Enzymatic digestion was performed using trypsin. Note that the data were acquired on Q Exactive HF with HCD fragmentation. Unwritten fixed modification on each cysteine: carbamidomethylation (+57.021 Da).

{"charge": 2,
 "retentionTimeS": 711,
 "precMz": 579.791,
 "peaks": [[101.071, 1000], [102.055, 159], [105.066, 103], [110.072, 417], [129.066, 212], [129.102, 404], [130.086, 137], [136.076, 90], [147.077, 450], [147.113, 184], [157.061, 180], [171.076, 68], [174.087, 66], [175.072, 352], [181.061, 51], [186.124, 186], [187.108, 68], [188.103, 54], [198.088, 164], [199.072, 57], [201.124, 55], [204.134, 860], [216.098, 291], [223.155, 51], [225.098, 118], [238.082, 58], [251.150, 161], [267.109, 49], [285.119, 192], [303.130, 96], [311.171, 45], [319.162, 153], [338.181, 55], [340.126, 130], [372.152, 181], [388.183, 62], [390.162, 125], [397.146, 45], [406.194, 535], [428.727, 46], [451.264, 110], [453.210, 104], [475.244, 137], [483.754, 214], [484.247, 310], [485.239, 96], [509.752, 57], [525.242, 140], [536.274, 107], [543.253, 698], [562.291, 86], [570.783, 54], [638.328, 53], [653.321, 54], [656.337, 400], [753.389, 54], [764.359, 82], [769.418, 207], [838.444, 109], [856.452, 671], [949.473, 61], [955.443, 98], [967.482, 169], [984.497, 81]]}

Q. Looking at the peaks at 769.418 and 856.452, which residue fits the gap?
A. The observed gap, 87.034, agrees with the residue mass of serine (S), 87.032.

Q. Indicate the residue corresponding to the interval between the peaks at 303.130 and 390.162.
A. Gap of 87.032 observed, consistent with residue mass 87.032 for serine (S).

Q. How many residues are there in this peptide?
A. Number of residues: 11.

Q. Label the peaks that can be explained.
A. immonium Q at 101.071, immonium H at 110.072, y1-H2O at 129.102, y1-NH3 at 130.086, a2 at 147.077, y1 at 147.113, b2-H2O at 157.061, b2 at 175.072, y2-H2O at 186.124, y2-NH3 at 187.108, internal SQ-CO at 188.103, internal SQ-H2O at 198.088, internal SL at 201.124, y2 at 204.134, internal SQ at 216.098, internal LH-CO at 223.155, internal HS at 225.098, internal LH at 251.150, b3-H2O at 285.119, b3 at 303.130, y3 at 319.162, internal LHS at 338.181, internal HSN[Deamidated] at 340.126, b4-H2O at 372.152, y4-H2O at 388.183, b4 at 390.162, internal HSN[Deamidated]G at 397.146, y4 at 406.194, y8²⁺ at 428.727, internal SLLH at 451.264, internal LHSN[Deamidated] at 453.210, y9-H2O²⁺ at 483.754, y9-NH3²⁺ at 484.247, b5-H2O at 485.239, y5-H2O at 525.242, y10²⁺ at 536.274, y5 at 543.253, p-H2O²⁺ at 570.783, y6-H2O at 638.328, y6 at 656.337, b7 at 753.389, y7 at 769.418, y8-H2O at 838.444, y8 at 856.452, b9 at 955.443, y9-NH3 at 967.482

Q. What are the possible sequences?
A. SSQSLLHSN[Deamidated]GK
Certainty: 0.99

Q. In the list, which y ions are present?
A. y1, y2, y3, y4, y5, y6, y7, y8 and y10.

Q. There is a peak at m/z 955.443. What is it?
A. Ion b9 is the peak at m/z 955.443: the first 9 residues (SSQSLLHSN), charge 1+.